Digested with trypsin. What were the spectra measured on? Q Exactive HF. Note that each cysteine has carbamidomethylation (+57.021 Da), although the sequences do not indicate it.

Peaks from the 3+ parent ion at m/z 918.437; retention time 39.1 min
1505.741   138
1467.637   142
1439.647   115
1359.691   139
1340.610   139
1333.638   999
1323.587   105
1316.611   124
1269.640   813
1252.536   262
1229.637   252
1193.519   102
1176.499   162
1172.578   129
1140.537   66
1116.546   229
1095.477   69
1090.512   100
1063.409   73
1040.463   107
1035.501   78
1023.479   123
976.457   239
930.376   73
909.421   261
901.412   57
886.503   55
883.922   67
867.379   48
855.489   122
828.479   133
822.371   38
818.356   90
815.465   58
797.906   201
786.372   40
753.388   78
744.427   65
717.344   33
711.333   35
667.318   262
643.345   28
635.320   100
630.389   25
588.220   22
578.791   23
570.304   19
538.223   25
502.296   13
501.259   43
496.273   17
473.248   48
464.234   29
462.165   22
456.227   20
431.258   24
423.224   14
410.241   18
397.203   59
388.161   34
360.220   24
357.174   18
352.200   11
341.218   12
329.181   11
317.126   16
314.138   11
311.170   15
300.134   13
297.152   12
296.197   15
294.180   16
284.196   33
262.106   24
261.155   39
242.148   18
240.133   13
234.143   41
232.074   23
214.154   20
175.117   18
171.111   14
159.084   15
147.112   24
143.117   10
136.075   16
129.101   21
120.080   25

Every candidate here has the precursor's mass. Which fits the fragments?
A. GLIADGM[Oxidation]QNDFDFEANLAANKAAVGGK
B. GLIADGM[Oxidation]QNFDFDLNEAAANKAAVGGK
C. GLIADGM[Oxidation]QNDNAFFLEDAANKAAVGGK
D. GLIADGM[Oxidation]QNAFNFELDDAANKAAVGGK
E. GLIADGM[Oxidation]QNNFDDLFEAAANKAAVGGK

D, GLIADGM[Oxidation]QNAFNFELDDAANKAAVGGK.

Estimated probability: 99%
Ions assigned: imm. F 120.080, y1-H2O 129.101, a2 143.117, y1 147.112, b2 171.111, y3 261.155, b3 284.196, y4 360.220, y5 431.258, y11++ 501.259, y6 502.296, y7 630.389, y8 744.427, y15++ 753.388, y9 815.465, y17++ 883.922, y10 886.503, y19++ 976.457, y12 1116.546, y13 1229.637, y15 1505.741